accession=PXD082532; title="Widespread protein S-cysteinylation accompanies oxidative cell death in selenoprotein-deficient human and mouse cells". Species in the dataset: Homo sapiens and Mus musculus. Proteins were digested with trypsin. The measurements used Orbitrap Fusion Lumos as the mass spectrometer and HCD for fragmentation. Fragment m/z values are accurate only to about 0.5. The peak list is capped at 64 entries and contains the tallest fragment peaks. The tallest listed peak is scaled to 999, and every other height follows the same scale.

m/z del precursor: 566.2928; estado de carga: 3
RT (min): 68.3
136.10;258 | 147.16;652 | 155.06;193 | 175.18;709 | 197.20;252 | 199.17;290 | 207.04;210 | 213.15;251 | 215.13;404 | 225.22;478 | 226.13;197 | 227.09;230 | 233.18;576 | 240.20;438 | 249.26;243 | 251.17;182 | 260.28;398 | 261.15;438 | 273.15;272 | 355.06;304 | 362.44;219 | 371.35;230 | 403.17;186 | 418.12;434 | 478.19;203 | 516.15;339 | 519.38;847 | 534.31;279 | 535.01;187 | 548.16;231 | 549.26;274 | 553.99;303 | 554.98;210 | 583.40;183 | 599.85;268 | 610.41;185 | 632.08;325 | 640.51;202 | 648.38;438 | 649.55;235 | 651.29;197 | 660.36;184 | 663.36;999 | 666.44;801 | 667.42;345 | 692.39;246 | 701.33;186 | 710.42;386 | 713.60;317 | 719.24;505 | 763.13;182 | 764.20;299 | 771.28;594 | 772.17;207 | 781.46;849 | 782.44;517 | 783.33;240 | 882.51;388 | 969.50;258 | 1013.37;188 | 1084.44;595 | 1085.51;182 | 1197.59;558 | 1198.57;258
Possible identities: {"(ac)-LSEKLDSTDFTGTIK": "90%"}
Mods: acetylation on the N-terminus
Formula: C74H121N17O28
Theoretical neutral mass: 1695.8567 Da
Bonds covered: 12 of 14
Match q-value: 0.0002
Source protein: Transferrin receptor protein 1 (TFRC, P02786)
Taxon: Homo sapiens
Precursor neutral mass: 1695.857 Da
Order not fixed by the main ion series: S2-E3, G12-T13
Peak identities:
147.16  y1
260.28  y2
519.38  y5
666.44  y6
781.46  y7
882.51  y8
969.50  y9
1084.44  y10
1197.59  y11
663.36  y12++
771.28  y14++
516.15  b9++
640.51  b11++
719.24  b13++
215.13  a2
710.42  b6-H2O or b13-H2O++
667.42  y6 iso1
782.44  y7 iso1
1085.51  y10 iso1
1198.57  y11 iso1